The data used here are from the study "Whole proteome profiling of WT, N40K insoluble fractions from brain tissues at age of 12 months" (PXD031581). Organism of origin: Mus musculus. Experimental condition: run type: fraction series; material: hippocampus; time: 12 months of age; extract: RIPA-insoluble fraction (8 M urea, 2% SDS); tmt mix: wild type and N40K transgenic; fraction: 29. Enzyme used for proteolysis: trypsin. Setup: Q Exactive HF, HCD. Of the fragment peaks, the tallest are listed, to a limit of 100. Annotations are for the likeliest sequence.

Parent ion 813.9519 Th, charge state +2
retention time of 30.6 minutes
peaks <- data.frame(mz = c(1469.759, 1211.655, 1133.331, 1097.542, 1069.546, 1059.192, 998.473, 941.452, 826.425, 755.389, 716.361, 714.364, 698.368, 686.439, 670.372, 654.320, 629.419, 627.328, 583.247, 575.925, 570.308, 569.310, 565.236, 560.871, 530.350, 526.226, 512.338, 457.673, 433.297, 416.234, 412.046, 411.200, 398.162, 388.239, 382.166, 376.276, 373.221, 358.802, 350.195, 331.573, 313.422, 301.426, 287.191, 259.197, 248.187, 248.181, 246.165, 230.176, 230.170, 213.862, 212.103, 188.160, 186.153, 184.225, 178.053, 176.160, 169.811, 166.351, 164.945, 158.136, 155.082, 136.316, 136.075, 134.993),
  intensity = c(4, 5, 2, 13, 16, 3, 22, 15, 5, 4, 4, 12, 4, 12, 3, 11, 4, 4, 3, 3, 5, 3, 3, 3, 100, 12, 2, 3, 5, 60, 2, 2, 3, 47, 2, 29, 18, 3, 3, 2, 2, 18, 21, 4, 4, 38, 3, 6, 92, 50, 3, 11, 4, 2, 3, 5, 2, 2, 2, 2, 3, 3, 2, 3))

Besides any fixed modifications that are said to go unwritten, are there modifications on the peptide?
Yes, record a TMT 6/10/11-plex tag on the N-terminus and a TMT 6/10/11-plex tag on K14.

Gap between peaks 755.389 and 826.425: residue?
The residue mass of alanine (A) is 71.037, which matches the gap of 71.036.

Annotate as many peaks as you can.
internal PG at 155.082, internal PGG at 212.103, cleaved tag at 230.170, a1 at 259.197, b1 at 287.191, y1 at 376.276, a2 at 388.239, internal PGGAGA at 411.200, b2 at 416.234, y2 at 433.297, y3-H2O at 512.338, y3 at 530.350, b4 at 570.308, b5 at 627.328, y4 at 629.419, a6 at 670.372, y5 at 686.439, b6 at 698.368, b7 at 755.389, b8 at 826.425, b9 at 941.452, b10 at 998.473, a11 at 1069.546, b11 at 1097.542, y12 at 1211.655

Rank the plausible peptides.
[TMT6plex]-GEPGGAGADGVPGK[TMT6plex]
How sure: 90%

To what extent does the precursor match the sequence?
Computed m/z 813.9462, giving +7.0 ppm error.

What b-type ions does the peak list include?
b1, b2, b4, b5, b6, b7, b8, b9, b10 and b11.

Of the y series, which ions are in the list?
y1, y2, y3, y4, y5 and y12.